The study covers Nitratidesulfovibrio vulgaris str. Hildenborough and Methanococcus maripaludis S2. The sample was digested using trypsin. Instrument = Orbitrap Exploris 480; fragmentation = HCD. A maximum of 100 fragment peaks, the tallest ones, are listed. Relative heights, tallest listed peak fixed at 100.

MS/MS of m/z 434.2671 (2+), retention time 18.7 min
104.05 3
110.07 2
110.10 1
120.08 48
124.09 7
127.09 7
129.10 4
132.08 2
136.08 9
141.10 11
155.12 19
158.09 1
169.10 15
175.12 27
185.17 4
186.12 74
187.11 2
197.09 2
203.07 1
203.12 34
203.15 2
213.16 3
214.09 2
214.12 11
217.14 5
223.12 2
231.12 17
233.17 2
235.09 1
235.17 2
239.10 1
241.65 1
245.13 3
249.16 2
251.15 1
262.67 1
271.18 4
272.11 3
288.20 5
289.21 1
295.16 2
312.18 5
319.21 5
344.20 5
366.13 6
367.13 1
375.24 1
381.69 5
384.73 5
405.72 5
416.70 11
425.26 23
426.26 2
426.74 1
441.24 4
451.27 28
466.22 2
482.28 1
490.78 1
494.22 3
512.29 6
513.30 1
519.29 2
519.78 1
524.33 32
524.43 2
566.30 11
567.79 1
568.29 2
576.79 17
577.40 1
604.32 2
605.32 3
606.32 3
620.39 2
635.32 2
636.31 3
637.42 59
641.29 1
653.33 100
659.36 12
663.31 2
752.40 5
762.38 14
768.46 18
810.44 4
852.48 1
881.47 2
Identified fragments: immonium M at 104.05 | immonium H at 110.07 | y1-17 at 158.09 | y1 at 175.12 | a2 at 203.12 | b2 at 231.12 | y4^2 at 262.67 | y2-17 at 295.16 | y2 at 312.18 | y5^2 at 319.21 | b3 at 344.20 | y6^2 at 384.73 | y3 at 425.26 | y4 at 524.33 | y5-17 at 620.39 | y5 at 637.42 | y6 at 768.46
Candidate: VMLVLHR (99%)
Molecular formula: C39H70N12O8S
Calculated monoisotopic mass: 866.5160 Da
Error: +4.2 ppm
Protein: AMP-binding protein (DVU_2250, Q729U8)
Residues: 83-89
Probably co-isolated: NVSDYIR, 2+, precursor 433.72. Ions: b2 at 214.12 | y2 at 288.20 | y3 at 451.27 | y4 at 566.30 | y5 at 653.33 | y6 at 752.40